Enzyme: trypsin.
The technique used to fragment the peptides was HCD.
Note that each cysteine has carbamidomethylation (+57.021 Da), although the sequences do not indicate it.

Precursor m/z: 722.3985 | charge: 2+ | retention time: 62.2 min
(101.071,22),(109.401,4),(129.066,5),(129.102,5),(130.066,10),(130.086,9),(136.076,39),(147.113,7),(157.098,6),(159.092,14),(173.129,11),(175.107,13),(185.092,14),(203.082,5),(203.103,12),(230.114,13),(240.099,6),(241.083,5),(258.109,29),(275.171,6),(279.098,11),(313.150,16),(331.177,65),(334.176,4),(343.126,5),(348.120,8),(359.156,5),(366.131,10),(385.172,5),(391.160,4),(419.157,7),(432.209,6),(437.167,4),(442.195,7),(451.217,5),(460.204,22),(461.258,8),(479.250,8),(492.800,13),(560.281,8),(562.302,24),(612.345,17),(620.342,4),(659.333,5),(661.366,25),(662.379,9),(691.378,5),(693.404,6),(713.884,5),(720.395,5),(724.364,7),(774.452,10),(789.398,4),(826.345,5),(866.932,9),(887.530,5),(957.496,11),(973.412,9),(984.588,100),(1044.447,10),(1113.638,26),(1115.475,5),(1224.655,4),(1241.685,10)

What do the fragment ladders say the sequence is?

For precursor m/z 722.3985 and charge 2+: neutral mass 1442.782 Da.

y series from the C-terminal end, starting value H2O + H+ (19.018):
y1 147.113: +128.095 = K
y2 275.171: +128.058 = Q
y3 461.258: +186.087 = W
y4 562.302: +101.044 = T
y5 661.366: +99.064 = V
y6 774.452: +113.086 = L/I
y7 887.530: +113.078 = L/I
y8 984.588: +97.058 = P
y9 1113.638: +129.050 = E
y10 1241.685: +128.047 = Q
MH+ exceeds the last y ion by 202.10, corresponding to a mass that would fit T + T

Start at 1.007 (a proton) and follow the b series from the N-terminus:
b2 203.103: +202.096 = a gap that fits A + M, or T + T (order open)
b4 460.204: +257.101 = a gap that fits A + W, or C(+57.02) + P, or E + Q (order open)

Combined: [gap 202.096]QEPLLVTWQK. These steps give only the mass of each gap. Leu and Ile weigh the same, so both are written L.

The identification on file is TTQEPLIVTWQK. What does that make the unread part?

TT weighs 202.095, for the gap of 202.096.
The whole peptide comes to 1442.777 Da, against 1442.782 measured.

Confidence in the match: high, 99%
Peak labels: 101.071: imm. Q; 129.102: y1-H2O; 130.086: y1-NH3; 147.113: y1; 159.092: imm. W; 175.107: a2; 185.092: b2-H2O; 203.103: b2; 230.114: int(TQ); 240.099: int(QE-H2O); 258.109: int(QE); 275.171: y2; 313.150: b3-H2O; 359.156: int(TQE); 432.209: a4; 442.195: b4-H2O; 460.204: b4; 461.258: y3; 492.800: y8 2+; 562.302: y4; 612.345: y10-H2O 2+; 661.366: y5; 713.884: parent-NH3 2+; 774.452: y6; 887.530: y7; 984.588: y8; 1113.638: y9; 1224.655: y10-NH3; 1241.685: y10